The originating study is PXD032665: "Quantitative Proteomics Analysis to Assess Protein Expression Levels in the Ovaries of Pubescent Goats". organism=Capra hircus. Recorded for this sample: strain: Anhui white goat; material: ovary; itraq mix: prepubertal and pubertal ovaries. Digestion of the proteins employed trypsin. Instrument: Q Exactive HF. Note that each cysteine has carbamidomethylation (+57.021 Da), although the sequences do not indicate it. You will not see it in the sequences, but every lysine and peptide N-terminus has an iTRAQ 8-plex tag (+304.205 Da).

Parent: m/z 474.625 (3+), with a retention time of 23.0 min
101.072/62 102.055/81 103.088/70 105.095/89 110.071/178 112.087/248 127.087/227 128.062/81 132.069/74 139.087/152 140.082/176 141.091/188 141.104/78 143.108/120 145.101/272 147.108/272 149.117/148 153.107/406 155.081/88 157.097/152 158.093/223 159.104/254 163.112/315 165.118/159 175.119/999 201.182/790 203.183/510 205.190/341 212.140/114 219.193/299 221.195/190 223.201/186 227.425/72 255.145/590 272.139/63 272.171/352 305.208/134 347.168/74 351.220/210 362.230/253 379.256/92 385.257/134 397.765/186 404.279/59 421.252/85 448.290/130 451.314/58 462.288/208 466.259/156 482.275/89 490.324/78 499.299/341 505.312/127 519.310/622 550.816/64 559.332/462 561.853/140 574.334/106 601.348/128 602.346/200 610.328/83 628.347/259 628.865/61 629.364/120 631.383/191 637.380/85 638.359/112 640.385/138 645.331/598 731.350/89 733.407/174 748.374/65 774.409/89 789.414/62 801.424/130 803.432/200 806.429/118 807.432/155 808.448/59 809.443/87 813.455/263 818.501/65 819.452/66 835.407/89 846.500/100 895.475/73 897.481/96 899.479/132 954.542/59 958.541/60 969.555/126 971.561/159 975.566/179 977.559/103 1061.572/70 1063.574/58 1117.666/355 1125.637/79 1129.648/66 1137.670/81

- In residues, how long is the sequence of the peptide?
  A total of 7 residues.

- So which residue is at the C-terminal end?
  R (arginine).

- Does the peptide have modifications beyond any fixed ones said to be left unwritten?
  Negative.

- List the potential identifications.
  GKENLPR (0.99)

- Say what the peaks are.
  102.06  immonium E
112.09  immonium R-NH3
158.09  y1-NH3
175.12  y1
255.15  y2-NH3
272.17  y2
362.23  b1
385.26  y3
397.77  b2++
462.29  b3++
482.28  y4-NH3
499.30  y4
519.31  b4++
610.33  y5-H2O
628.35  y5

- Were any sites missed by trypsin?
  1 in total, after K2.

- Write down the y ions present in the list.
  y1, y2, y3, y4 and y5.

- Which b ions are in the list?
  b1, b2, b3 and b4.